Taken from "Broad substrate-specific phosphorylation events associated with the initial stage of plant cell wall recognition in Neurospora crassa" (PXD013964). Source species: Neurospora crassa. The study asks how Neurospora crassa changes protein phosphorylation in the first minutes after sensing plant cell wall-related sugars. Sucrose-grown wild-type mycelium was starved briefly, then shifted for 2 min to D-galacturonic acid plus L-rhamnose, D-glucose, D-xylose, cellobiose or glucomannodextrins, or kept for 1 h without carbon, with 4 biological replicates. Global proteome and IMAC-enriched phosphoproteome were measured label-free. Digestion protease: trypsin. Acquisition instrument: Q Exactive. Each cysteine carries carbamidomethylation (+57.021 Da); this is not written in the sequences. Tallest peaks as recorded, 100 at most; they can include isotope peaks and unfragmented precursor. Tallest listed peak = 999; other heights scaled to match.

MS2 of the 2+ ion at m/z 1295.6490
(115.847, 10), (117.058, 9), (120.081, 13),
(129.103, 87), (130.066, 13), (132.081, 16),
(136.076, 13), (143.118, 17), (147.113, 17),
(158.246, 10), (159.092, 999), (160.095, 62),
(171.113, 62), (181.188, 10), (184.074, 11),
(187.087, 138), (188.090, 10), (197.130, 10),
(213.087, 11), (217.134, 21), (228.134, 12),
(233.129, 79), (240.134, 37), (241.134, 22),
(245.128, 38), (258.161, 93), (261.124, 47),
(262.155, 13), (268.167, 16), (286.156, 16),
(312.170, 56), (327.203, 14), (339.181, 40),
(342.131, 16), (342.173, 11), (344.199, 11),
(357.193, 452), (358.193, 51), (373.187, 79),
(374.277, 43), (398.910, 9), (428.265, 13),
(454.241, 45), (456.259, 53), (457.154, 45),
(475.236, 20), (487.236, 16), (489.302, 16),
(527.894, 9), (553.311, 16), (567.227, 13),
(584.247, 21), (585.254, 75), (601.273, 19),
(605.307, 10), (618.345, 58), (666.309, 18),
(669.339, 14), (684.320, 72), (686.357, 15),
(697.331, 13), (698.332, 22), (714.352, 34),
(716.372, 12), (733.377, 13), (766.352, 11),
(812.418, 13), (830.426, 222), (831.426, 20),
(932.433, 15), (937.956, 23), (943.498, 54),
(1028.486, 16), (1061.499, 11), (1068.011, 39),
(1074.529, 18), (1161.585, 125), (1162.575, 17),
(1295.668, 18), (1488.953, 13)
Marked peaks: 147.113 y1 +K, 374.277 y3 +KV, 489.302 y4 +D, 618.345 y5 +E, 733.377 y6 +D, 830.426 y7 +P, 943.498 y8 +L, 1074.529 y9 +M, 1161.585 y10 +S, 937.956 y16++, 1068.011 y18++ +PY, 171.113 b2 +GL, 357.193 b3 +W, 456.259 b4 +V, 553.311 b5 +P, 716.372 b6 +Y, 129.103 y1-H2O, 812.418 y7-H2O, 686.357 y12-NH3++, 339.181 b3-H2O, 143.118 a2, 428.265 a4, 197.130 int VP, 213.087 int PD, 217.134 int PF-CO, 228.134 int NI, 233.129 int PY-CO, 245.128 int PF, 258.161 int WV-CO, 261.124 int PY, 286.156 int WV, 342.131 int PDE, 373.187 int PFQ, 457.154 int PDED, 585.254 int PDEDK, 601.273 int PFQNN, 684.320 int PDEDKV, 714.352 int PFQNNI, 120.081 F immonium, 136.076 Y immonium, 159.092 W immonium, 160.095 W immonium isotope, 358.193 b3 isotope, 831.426 y7 isotope
Candidate: GLWVPYPFQNNISMLPDEDKVK
Probability: 99%
Modifications: none
Precursor error: -4.0 ppm
Bonds covered: 14 of 21
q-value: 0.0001
Protein: UDP-galactopyranose mutase (NCU01824, Q1K582)
Residues: 97-118